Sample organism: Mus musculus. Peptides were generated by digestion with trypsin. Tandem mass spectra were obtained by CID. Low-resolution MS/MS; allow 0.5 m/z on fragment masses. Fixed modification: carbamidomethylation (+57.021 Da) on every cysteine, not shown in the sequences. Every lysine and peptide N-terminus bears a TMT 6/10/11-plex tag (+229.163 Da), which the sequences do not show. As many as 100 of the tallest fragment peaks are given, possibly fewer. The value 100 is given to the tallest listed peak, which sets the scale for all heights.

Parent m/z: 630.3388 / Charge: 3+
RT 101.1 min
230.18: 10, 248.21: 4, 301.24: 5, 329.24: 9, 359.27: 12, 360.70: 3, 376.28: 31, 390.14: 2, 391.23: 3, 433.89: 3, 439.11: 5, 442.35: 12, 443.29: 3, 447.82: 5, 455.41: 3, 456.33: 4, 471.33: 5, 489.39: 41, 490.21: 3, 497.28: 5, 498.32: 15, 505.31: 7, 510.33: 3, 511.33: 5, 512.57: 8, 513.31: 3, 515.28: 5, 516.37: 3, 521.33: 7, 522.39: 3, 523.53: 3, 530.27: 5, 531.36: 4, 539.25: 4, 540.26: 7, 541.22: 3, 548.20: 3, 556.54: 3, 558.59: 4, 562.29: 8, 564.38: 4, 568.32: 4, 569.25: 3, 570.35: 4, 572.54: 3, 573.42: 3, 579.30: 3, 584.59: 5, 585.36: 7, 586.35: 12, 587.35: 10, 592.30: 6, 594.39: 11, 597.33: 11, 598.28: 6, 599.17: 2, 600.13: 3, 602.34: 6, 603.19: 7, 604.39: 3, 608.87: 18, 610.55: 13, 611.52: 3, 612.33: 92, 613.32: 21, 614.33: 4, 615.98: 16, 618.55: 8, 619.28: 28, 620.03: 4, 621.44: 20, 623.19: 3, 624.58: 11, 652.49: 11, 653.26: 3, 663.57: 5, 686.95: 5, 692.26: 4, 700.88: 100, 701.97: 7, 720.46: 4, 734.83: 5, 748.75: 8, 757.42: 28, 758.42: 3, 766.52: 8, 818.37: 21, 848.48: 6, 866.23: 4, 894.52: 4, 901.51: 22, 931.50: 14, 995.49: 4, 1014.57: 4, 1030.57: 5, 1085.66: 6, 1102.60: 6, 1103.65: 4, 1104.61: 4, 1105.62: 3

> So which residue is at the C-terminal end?
Residue: lysine (K).

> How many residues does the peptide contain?
Its length is 11 residues.

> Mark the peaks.
b9++ = 700.88, y2 = 489.39, y1 = 376.28, b8++ = 619.28, b10++ = 757.42, b6++ = 498.32, b8-H2O++ = 610.55, y1-NH3 = 359.27, prec-H2O+++ = 624.58, y3 = 652.49, y4 = 766.52, b3 = 592.30, b5 = 848.48, y5 = 894.52, b4 = 720.46, b6 = 995.49, a3 = 564.38, y2 isotope = 490.21

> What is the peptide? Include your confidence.
SFQQQM(+15.99)QNYLK (prob. 0.99)

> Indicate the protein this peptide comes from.
CD63 antigen (Cd63, P41731), residues 118 to 128.

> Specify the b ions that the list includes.
b3, b4, b5, b6, b8, b9 and b10.

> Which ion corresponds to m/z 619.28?
The m/z 619.28 peak is b8++, meaning the first 8 residues (SFQQQMQN), charge 2+.

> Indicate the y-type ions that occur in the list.
y1, y2, y3, y4 and y5.